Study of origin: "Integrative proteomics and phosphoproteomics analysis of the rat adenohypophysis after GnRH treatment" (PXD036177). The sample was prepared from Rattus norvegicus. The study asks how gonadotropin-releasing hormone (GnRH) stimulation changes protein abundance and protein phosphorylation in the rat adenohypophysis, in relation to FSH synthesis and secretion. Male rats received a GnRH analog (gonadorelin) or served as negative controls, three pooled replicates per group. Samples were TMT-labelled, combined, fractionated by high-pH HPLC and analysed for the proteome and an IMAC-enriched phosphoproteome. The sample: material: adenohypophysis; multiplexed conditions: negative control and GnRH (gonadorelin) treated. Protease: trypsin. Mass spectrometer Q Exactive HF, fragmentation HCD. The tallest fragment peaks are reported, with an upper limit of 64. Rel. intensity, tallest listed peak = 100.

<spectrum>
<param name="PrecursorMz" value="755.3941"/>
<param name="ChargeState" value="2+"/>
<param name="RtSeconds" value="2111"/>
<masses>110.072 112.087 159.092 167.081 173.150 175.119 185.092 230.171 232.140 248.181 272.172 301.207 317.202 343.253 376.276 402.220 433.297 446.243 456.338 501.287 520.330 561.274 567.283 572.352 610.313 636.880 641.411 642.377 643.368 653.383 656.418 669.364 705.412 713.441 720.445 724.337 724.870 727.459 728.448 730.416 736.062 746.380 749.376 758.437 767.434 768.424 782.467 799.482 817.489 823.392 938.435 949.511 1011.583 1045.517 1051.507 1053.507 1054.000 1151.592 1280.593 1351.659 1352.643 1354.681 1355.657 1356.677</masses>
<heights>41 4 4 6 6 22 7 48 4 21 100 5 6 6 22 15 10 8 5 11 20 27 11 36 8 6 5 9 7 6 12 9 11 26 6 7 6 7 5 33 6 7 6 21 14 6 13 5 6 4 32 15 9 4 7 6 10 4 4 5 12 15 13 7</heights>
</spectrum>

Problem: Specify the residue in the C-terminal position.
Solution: Arginine, symbol R.

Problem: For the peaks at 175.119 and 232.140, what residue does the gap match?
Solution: Gap of 57.021 observed, consistent with residue mass 57.021 for glycine (G).

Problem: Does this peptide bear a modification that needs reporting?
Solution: Yes, the peptide has a TMT 6/10/11-plex tag on the N-terminus.

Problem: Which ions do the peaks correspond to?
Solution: 230.17: tag ion, 572.35: y5+, 938.44: b6+, 561.27: b3+, 175.12: y1+, 949.51: y8+, 669.36: y6-H2O+, 446.24: b2+, 1051.51: b7+, 724.34: b4+, 746.38: precursor-H2O++, 317.20: b1+, 768.42: y7-H2O+, 232.14: y2+, 823.39: b5+, 112.09: R-NH3 immonium

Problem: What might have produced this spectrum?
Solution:
1. (+229.16)-SEDYVDIVQGR 0.99

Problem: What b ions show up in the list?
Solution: b1, b2, b3, b4, b5, b6 and b7.

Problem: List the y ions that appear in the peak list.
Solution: y1, y2, y5 and y8.